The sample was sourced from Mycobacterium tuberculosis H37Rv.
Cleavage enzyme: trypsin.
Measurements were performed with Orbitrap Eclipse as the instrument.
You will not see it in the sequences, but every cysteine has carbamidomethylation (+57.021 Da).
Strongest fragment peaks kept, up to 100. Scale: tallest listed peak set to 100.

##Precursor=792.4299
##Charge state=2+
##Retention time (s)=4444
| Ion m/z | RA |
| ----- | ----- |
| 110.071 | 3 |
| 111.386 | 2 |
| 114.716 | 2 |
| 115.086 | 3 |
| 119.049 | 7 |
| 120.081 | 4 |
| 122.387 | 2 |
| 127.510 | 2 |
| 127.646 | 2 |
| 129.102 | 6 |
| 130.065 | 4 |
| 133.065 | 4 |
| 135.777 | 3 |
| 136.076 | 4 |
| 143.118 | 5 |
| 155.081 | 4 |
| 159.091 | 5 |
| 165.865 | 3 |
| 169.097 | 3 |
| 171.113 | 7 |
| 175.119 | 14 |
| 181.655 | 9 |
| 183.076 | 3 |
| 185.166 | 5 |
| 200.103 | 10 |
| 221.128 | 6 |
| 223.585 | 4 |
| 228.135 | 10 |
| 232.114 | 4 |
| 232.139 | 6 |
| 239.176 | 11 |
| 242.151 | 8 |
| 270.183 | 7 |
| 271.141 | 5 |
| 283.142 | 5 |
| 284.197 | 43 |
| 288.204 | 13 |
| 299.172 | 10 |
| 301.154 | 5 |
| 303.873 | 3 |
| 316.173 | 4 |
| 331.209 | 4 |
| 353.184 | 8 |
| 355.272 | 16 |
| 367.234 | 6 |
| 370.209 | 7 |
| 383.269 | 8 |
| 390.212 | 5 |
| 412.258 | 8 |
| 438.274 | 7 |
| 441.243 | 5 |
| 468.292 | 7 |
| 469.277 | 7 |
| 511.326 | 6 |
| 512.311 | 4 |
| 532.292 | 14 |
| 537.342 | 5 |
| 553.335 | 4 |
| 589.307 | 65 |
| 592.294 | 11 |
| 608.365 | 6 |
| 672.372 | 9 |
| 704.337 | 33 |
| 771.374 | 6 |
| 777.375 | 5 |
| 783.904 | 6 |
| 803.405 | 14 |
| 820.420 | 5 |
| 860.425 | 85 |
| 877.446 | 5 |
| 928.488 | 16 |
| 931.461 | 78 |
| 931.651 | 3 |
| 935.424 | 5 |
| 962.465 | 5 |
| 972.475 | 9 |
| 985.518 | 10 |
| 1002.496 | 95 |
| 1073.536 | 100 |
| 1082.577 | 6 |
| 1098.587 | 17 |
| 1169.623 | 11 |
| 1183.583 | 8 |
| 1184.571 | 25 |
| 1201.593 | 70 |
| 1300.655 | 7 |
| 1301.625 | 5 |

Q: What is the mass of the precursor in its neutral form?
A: It is 1582.845 Da, since (m/z − 1.00728) × 2 gives that value.

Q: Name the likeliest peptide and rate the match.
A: LGLVQAAAGVDGSNVGR (0.99)

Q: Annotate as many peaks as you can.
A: 175.119 y1, 232.139 y2, 331.209 y3, 589.307 y6, 704.337 y7, 803.405 y8, 860.425 y9, 931.461 y10, 1002.496 y11, 1073.536 y12, 1201.593 y13, 1300.655 y14, 171.113 b2, 284.197 b3, 383.269 b4, 511.326 b5, 1183.583 y13-H2O, 1184.571 y13-NH3, 592.294 y13-H2O++, 143.118 a2, 355.272 a4, 200.103 int. QA, 228.135 int. VQ, 270.183 int. GLV, 271.141 int. QAA, 283.142 int. SNV-H2O, 299.172 int. VQA, 301.154 int. SNV, 370.209 int. VQAA, 412.258 int. LVQA

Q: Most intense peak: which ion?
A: You are looking at y12 at m/z 1073.536, which corresponds to the last 12 residues (AAAGVDGSNVGR), charge 1+.

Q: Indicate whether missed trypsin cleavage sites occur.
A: The peptide contains none.

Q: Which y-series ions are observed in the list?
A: y1, y2, y3, y6, y7, y8, y9, y10, y11, y12, y13 and y14.

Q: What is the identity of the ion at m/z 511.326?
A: Ion: b5. m/z: 511.326. Corresponds to the first 5 residues (LGLVQ), charge 1+.